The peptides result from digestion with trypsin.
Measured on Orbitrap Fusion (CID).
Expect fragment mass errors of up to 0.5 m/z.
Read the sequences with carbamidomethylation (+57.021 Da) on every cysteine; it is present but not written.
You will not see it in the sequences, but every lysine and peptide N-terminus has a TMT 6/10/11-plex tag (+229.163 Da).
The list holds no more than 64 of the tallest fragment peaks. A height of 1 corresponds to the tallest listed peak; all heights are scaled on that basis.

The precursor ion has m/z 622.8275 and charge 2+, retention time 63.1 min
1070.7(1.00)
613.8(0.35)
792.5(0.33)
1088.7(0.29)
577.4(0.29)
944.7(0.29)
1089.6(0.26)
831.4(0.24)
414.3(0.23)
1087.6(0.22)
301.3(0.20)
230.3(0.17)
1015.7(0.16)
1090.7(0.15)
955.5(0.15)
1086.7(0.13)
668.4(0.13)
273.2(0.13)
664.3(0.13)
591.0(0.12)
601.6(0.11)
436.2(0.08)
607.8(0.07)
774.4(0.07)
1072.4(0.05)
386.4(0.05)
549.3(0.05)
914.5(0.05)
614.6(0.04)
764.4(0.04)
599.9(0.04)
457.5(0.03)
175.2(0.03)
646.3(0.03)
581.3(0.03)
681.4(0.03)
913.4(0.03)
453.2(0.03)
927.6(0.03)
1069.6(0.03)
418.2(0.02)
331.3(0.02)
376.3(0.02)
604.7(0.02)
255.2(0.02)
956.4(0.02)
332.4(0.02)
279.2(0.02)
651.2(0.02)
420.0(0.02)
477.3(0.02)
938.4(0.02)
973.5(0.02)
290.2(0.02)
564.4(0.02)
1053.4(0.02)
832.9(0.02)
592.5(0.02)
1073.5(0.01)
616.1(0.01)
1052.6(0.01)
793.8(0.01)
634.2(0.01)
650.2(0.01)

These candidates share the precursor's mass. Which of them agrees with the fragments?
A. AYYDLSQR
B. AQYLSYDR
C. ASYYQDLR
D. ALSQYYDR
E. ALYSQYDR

E fits best.

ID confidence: high
Annotation: 175.2 (y1), 273.2 (y2-NH3 or a1), 290.2 (y2), 301.3 (b1), 386.4 (a2), 414.3 (b2), 436.2 (y3-NH3), 453.2 (y3), 549.3 (a3), 577.4 (b3), 581.3 (y4), 613.8 (p-H2O++), 664.3 (b4), 668.4 (y5), 764.4 (a5), 792.5 (b5), 831.4 (y6), 944.7 (y7), 955.5 (b6), 956.4 (b6 13C), 1052.6 (b7-H2O), 1070.7 (b7)